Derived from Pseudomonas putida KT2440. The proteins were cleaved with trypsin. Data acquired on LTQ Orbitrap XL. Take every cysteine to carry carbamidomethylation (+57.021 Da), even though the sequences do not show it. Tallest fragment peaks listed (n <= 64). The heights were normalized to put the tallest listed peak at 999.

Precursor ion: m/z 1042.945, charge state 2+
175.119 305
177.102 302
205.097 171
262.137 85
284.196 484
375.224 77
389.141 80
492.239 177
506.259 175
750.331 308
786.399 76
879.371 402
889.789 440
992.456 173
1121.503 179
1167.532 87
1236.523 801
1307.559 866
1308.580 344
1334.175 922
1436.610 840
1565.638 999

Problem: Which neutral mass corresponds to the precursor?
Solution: Taking the proton mass 1.00728 off the m/z and then multiplying by 2 gives 2083.875 Da.

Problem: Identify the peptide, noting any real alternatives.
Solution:
1. GFDSLEEADELEEDMLDK (confidence 99%)

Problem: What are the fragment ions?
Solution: 262.137 y2 +DK, 375.224 y3 +L, 506.259 y4 +M, 750.331 y6 +ED, 879.371 y7 +E, 992.456 y8 +L, 1121.503 y9 +E, 1236.523 y10 +D, 1307.559 y11 +A, 1436.610 y12 +E, 1565.638 y13 +E, 205.097 b2 +GF, 389.141 b4-H2O, 177.102 a2

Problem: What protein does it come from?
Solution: 2Fe-2S ferredoxin (fdx, Q88PK3), residues 58 to 75.

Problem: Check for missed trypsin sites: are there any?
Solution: Zero missed sites.

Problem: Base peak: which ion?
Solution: The peak at m/z 1565.638 is the ion y13, which here means the last 13 residues (EEADELEEDMLDK), charge 1+.